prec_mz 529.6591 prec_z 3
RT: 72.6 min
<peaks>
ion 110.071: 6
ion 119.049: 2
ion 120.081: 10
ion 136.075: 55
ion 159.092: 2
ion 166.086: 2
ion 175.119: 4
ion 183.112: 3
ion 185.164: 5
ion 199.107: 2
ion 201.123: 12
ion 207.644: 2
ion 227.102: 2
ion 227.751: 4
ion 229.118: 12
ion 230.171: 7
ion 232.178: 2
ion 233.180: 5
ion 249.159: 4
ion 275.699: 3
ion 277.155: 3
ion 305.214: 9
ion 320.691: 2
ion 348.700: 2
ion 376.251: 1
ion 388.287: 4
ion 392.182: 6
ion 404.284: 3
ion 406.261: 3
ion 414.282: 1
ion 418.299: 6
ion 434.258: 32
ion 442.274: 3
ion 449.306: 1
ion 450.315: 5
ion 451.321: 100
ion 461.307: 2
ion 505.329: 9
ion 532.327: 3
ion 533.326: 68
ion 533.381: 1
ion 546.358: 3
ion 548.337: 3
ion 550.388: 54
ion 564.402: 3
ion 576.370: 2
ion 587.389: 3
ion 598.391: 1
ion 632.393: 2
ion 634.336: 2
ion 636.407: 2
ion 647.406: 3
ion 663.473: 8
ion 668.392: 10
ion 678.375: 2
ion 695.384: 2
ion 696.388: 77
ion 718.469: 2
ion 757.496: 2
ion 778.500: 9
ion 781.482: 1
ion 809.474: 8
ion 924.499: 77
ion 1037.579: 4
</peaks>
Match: (tmtpro)-EVYLDLVK(tmtpro)
How sure: 0.99
Other contenders: none found
Modifications: a TMTpro tag on the N-terminus and a TMTpro tag on K8
Error: -1.4 ppm
Cleavages seen: 7 of 7
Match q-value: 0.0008
Source protein: TOM1-like protein 1 (TOM1L1, O75674)
Residues: 141-148
Organism: Homo sapiens
Precursor neutral mass: 1585.955 Da
Residues the ladder does not order: none
Matched peaks:
- immonium Y, 136.075
- LD-CO internal, 201.123
- LD internal, 229.118
- YL-CO internal, 249.159
- y2(2+), 275.699
- YL internal, 277.155
- tag ion, 305.214
- YLD internal, 392.182
- a1, 406.261
- b1, 434.258
- y1, 451.321
- a2, 505.329
- b2, 533.326
- y2, 550.388
- y3, 663.473
- a3, 668.392
- b3-H2O, 678.375
- b3, 696.388
- y4, 778.500
- a4, 781.482
- b4, 809.474
- b5, 924.499
- b6, 1037.579

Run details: The analysed material came from Homo sapiens. Recorded for this sample: material: cells. The sample was digested using trypsin. Fragmentation | HCD.